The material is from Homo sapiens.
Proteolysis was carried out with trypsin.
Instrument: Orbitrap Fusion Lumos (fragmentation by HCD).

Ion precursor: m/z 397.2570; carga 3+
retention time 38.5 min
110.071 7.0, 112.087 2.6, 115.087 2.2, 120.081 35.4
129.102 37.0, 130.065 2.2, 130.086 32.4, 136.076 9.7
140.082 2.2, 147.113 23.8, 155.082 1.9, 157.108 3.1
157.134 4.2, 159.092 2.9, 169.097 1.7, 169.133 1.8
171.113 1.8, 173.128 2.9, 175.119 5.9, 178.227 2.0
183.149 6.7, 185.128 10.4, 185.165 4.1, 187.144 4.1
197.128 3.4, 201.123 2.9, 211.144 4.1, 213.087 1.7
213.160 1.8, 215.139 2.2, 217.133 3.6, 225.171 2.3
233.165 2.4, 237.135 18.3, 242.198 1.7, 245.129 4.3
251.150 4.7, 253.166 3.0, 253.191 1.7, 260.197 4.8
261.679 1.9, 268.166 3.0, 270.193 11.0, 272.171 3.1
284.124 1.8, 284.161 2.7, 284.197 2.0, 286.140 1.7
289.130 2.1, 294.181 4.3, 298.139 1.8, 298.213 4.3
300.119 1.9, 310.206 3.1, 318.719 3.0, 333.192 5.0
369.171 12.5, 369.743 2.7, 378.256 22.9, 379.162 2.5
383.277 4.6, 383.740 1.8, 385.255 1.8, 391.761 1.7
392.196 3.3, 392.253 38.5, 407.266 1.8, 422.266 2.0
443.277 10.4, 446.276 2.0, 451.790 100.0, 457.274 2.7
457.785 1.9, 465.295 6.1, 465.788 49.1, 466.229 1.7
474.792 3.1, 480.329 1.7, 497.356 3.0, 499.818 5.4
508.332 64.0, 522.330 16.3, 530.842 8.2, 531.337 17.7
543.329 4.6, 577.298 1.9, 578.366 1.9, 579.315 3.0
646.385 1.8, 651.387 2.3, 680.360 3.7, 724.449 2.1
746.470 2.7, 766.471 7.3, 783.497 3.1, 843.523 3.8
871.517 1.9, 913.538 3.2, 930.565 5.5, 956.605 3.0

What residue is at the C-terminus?
That is lysine (K).

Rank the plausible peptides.
- RIIRPFFLK - 99%

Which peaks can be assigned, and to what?
mz,ion
112.087,Imm-R-NH3
120.081,Imm-F
129.102,y1-H2O
130.086,y1-NH3
147.113,y1
242.198,a2
253.166,b2-NH3
260.197,y2
261.679,b4-NH3++
270.193,b2
310.206,b5-NH3++
318.719,b5++
383.277,b3
383.740,b6-NH3++
392.196,int. PFF
392.253,b6++
407.266,y3
457.274,b7-NH3++
465.788,b7++
480.329,int. IIRP
522.330,b8++
651.387,y5
766.471,b6-NH3
783.497,b6
913.538,b7-NH3
930.565,b7

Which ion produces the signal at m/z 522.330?
For m/z 522.330, the assignment is b8++: the first 8 residues (RIIRPFFL), charge 2+.

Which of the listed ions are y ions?
y1, y2, y3 and y5.

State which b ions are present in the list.
b2, b3, b5, b6, b7 and b8.